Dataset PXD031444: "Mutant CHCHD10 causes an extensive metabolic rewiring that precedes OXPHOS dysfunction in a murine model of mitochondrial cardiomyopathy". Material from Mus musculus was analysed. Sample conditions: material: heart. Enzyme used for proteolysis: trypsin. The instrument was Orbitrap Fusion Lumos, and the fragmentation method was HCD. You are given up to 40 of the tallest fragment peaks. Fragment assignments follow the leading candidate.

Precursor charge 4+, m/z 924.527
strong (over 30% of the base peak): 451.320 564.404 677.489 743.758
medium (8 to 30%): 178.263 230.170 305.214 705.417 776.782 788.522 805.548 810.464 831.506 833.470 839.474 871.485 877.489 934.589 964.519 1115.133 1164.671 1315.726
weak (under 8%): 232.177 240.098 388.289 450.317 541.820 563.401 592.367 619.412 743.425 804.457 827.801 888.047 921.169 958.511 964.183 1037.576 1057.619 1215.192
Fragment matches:
* 451.32 = y1 +K[TMTpro]
* 564.40 = y2 +I
* 677.49 = y3 +I
* 805.55 = y4 +Q
* 934.59 = y5 +E
* 541.82 = b4++
* 831.51 = b6++ +FK[TMTpro]
* 888.05 = b7++ +L
* 592.37 = b7+++
* 1057.62 = b10++ +ELD[Dehydrated]
* 705.42 = b10+++
* 1115.13 = b11++ +D
* 743.76 = b11+++
* 1164.67 = b12++ +V
* 776.78 = b12+++
* 1215.19 = b13++ +T
* 810.46 = b13+++
* 839.47 = b14+++ +S
* 1315.73 = b15++ +N
* 877.49 = b15+++
* 921.17 = b16+++ +M
* 964.18 = b17+++ +E
* 788.52 = y4-NH3
* 305.21 = cleaved tag
* 964.52 = b17+++ 13C
Putative IDs:
- [TMTpro]-EK[TMTpro]SEFK[TMTpro]LELD[Dehydrated]DVTSNMEQIIK[TMTpro] - 50%
- [TMTpro]-EK[TMTpro]SEFK[TMTpro]LE[Dehydrated]LDDVTSNMEQIIK[TMTpro] - 30%
- [TMTpro]-EK[TMTpro]SEFK[TMTpro]LELDD[Dehydrated]VTSNMEQIIK[TMTpro] - 10%
Positional isomers that this scan does not fully resolve.
Observed mass: 3694.079 Da